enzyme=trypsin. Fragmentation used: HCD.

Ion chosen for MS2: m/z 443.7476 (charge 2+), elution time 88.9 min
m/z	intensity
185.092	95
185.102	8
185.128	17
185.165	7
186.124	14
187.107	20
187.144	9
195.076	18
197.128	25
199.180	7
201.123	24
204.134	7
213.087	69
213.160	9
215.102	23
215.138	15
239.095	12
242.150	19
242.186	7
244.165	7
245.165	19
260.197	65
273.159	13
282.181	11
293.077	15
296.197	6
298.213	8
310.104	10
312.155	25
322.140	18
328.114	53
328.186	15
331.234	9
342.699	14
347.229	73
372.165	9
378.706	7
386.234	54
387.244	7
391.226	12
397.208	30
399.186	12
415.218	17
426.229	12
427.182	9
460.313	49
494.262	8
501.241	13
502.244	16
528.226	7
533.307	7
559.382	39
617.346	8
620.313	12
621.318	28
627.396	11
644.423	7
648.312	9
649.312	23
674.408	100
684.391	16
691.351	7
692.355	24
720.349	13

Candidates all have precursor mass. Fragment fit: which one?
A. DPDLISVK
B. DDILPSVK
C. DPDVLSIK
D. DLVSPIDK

The answer is DPDVLSIK, option C. Matches among the b and y ions: 5 for A, 1 for B, 9 for C and 3 for D.

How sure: 0.99
Fragment matches: 674.408 [y6] | 185.092 [a2] | 347.229 [y3] | 213.087 [b2] | 260.197 [y2] | 386.234 [y7++] | 328.114 [b3] | 460.313 [y4] | 559.382 [y5] | 312.155 [int PDV] | 201.123 [int LS] | 215.102 [int DV] | 187.107 [int DV-CO] | 195.076 [b2-H2O] | 415.218 [int DVLS] | 328.186 [int DVL] | 399.186 [a4] | 310.104 [b3-H2O] | 427.182 [b4] | 213.160 [int VL] | 185.165 [int VL-CO] | 242.186 [y2-H2O]